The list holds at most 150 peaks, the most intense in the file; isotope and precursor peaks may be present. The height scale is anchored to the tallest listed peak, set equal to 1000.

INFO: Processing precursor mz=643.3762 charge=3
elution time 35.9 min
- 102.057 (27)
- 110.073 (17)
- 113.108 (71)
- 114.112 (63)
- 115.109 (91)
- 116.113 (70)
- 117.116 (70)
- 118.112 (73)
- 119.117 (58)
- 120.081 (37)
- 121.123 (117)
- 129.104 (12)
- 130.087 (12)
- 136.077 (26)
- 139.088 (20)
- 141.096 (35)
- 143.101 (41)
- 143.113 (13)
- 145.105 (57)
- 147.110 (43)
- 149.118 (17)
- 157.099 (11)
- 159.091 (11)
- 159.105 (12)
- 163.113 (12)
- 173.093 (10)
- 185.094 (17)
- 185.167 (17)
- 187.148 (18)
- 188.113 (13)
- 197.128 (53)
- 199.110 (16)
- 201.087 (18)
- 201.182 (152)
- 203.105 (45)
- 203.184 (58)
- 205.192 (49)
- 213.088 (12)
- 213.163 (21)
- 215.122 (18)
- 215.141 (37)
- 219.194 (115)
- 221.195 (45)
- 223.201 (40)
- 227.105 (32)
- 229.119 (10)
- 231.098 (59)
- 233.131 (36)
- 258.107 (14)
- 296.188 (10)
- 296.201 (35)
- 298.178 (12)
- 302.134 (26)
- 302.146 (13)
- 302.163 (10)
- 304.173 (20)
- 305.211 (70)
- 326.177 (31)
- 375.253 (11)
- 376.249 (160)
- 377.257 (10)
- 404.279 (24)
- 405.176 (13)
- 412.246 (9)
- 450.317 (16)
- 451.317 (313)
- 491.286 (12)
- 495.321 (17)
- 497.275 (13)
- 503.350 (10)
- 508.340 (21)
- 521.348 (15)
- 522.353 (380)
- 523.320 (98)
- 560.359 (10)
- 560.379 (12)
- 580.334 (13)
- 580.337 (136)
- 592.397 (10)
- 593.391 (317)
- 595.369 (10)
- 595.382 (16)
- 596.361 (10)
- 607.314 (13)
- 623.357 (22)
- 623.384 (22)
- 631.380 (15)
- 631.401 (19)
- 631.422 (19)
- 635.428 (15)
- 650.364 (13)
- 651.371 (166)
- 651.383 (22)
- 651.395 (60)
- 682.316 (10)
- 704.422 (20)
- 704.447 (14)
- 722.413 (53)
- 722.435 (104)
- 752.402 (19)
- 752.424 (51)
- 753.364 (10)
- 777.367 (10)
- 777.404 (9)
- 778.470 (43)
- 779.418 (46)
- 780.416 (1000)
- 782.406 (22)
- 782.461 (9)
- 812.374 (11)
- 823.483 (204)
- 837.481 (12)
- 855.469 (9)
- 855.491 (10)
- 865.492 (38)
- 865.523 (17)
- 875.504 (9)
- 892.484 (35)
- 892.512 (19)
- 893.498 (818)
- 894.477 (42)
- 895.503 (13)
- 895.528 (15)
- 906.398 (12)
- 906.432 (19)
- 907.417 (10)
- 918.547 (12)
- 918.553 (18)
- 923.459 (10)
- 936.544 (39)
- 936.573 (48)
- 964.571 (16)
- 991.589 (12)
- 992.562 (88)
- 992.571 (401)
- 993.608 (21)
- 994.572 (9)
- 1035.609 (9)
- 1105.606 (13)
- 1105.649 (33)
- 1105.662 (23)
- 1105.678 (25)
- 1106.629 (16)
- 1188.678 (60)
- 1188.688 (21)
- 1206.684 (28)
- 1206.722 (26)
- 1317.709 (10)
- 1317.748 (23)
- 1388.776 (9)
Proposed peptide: (+304.21)-AFGAELVLTEAAK(+304.21) - 0.99
PTMs: an iTRAQ 8-plex tag on the N-terminus and an iTRAQ 8-plex tag on K13
Molecular formula: C74[13C]14H146N20[15N]2O25
Monoisotopic mass: 1927.1240 Da
Error: -8.9 ppm
Intensity explained: 67%
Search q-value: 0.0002
Precursor neutral mass: 1927.107 Da
Order not fixed by the main ion series: none
Peak identities:
780.416	b5
893.498	b6
992.571	b7
522.353	y2
593.391	y3
451.317	y1
823.483	y5
651.371	b4
376.249	b1
580.337	b3
121.123	tag reporter
722.435	y4
523.320	b2
115.109	tag reporter
118.112	tag reporter
113.108	tag reporter
116.113	tag reporter
305.211	cleaved tag
117.116	tag reporter
114.112	tag reporter
231.098	internal TE
119.117	tag reporter
752.424	a5
936.573	y6
1206.684	b9
302.134	internal TEA
1105.662	b8
1317.748	b10-18
623.384	a4
1188.688	b9-18
704.422	y4-18
201.087	internal AE
918.553	y6-18
495.321	a2
964.571	precursor^2+
258.107	internal GAE
405.176	internal FGAE
213.088	internal TE-18
173.093	internal AE-28
875.504	b6-18
1388.776	b11-18
412.246	y5^2+

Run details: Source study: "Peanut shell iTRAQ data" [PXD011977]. Sampled organism(s): Arachis hypogaea. Enzyme used for proteolysis: trypsin. Instrument = TripleTOF 5600.